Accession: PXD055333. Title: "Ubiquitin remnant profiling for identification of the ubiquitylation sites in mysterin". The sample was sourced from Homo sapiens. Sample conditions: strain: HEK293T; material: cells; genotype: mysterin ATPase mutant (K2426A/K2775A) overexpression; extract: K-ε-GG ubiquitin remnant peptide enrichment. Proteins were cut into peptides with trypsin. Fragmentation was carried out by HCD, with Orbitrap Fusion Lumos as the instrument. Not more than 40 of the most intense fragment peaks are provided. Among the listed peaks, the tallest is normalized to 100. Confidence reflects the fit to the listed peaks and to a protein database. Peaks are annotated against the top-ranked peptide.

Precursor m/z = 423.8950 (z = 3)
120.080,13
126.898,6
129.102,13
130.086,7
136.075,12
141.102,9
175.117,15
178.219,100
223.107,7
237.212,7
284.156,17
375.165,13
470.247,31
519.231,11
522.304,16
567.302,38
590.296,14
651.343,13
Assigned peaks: y_1 +R 175.117, y_4 +SAH 470.247, y_5 +P 567.302, y_5++ 284.156, b_4 590.296, immonium Y 136.075
Top hit: K(+114.04)SPYLPSAHR (0.90)
Formula: C56H88N18O16
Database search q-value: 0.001
Measured neutral mass: 1268.663 Da